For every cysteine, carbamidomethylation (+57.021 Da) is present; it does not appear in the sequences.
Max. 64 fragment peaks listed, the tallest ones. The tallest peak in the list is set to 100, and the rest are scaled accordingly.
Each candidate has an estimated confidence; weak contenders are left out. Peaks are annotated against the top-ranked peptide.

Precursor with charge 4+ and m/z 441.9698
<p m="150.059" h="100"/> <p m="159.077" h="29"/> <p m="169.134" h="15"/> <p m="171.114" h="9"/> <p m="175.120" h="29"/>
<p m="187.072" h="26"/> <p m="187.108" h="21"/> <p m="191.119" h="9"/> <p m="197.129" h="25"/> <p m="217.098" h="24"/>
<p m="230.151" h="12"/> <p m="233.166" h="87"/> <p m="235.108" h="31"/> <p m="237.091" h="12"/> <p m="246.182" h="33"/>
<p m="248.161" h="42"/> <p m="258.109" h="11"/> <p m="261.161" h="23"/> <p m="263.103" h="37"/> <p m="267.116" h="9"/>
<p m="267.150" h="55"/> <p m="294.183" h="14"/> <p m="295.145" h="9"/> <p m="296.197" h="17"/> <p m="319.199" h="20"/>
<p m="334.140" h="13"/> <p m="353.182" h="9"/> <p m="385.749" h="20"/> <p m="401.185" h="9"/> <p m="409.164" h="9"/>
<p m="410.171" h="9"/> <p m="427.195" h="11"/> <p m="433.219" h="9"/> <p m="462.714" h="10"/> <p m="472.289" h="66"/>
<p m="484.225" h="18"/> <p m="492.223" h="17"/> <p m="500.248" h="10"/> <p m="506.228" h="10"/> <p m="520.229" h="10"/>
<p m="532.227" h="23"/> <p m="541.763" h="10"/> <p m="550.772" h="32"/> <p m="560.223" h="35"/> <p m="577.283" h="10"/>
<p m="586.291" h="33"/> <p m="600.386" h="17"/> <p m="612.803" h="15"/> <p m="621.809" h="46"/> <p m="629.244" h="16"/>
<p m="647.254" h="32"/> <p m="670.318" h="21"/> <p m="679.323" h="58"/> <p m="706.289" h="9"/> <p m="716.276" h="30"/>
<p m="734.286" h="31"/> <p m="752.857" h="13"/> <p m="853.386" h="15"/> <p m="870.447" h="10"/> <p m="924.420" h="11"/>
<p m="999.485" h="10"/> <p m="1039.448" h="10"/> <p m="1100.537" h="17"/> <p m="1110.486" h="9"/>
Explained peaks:
248.161 y2 +TK
319.199 y3 +A
870.447 y7
999.485 y8 +E
500.248 y8^2+
1100.537 y9 +T
550.772 y9^2+
586.291 y10^2+ +A
621.809 y11^2+ +A
679.323 y12^2+ +D
752.857 y13^2+ +F
261.161 b2 +LF
230.151 y2-H2O
541.763 y9-H2O^2+
577.283 y10-H2O^2+
612.803 y11-H2O^2+
670.318 y12-H2O^2+
233.166 a2
258.109 internal-DAA
334.140 internal-FDA
410.171 internal-FFD
Proposed peptide: LFFDAATEEREHATK (99%)
Modifications: none | Explained intensity: 35% | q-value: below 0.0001 | Residues the ladder does not order: L1-F2, E9-H12, T14-K15

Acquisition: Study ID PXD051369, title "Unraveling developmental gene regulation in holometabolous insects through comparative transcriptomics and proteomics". Material from Bombyx mori was analysed. The sample: material: whole animal; time: pupa, day 3 post-pupation; stage: pupa. Proteolysis: trypsin. The peptide ions were fragmented by HCD; the mass spectrometer was Orbitrap Exploris 480.